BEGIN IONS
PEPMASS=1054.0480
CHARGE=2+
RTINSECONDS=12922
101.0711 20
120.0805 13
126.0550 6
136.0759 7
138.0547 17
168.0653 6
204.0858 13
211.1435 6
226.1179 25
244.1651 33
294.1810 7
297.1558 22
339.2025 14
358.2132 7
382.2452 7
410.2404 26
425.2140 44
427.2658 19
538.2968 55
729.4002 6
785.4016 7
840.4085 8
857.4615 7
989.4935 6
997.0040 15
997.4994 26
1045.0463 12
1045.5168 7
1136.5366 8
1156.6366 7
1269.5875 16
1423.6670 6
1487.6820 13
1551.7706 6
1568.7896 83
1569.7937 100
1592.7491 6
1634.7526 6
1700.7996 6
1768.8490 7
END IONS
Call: IPQAQPGEEWLQVDLGTPK picked at isotope +1 [fairly high]
PTMs: none
Theoretical neutral mass: 2105.0793 Da
Bond coverage: 8 of 18
Protein: Neuropilin-2 (NRP2, O60462)
Location: 478-496
Species: Homo sapiens
Order not fixed by the main ion series: P6-E9, L11-T17, P18-K19
Fragment ions: {"101.0711": "immonium Q", "211.1435": "b2", "226.1179": "internal PQ", "244.1651": "y2", "297.1558": "internal PQA", "339.2025": "b3", "382.2452": "a4", "410.2404": "b4", "425.2140": "internal PQAQ", "538.2968": "b5", "840.4085": "y15-NH3^2", "997.0040": "y18^2", "997.4994": "y18^2 isotope", "1136.5366": "b10", "1156.6366": "y10", "1551.7706": "y14-NH3", "1568.7896": "y14", "1569.7937": "y14 isotope"}

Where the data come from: The sample was obtained from Homo sapiens. Experimental condition: fraction: 08. Digestion protease: trypsin. Dissociation method: HCD.